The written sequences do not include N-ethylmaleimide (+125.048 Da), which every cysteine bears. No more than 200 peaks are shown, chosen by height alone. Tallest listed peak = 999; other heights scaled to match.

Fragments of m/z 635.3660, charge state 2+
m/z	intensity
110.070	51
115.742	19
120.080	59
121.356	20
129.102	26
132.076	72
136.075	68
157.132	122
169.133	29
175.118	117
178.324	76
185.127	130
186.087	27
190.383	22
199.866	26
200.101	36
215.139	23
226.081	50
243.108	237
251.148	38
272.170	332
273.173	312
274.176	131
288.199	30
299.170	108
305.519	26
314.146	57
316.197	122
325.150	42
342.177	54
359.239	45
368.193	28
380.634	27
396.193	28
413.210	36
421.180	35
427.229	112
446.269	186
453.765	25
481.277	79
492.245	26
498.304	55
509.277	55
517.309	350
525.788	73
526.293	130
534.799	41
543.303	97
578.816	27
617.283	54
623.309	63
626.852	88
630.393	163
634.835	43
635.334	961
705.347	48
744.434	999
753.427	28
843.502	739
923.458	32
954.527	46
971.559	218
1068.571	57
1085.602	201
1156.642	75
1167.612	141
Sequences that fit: {"LANQVNLASALR": "secure, 99%"}
Modifications: none; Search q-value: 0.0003; Residues the ladder does not order: none
Fragment annotation: y1 at 175.118 | y2 at 288.199 | y3 at 359.239 | y4 at 446.269 | y5 at 517.309 | y6 at 630.393 | y7 at 744.434 | y8 at 843.502 | y9 at 971.559 | y10 at 1085.602 | y10 2+ at 543.303 | y11 at 1156.642 | y11 2+ at 578.816 | b2 at 185.127 | b3 at 299.170 | b4 at 427.229 | b5 at 526.293 | b7 at 753.427 | y9-NH3 at 954.527 | y10-NH3 at 1068.571 | y10-NH3 2+ at 534.799 | b5-NH3 at 509.277 | b6-NH3 at 623.309 | a2 at 157.132 | a5 at 498.304 | prec-NH3 2+ at 626.852 | int. AN at 186.087 | int. NQ at 243.108 | int. ANQ at 314.146 | int. NQV at 342.177 | int. ANQV at 413.210

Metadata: The study's record names Yarrowia lipolytica and Rhodotorula toruloides. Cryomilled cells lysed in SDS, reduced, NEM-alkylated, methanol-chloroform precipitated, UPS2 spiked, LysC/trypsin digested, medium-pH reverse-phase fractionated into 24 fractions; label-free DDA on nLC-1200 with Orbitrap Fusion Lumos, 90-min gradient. Experimental condition: strain: IFO0880; material: cells; method: label-free data-dependent acquisition, Orbitrap Fusion Lumos. Digestion was done with trypsin. Method used for fragmentation: HCD.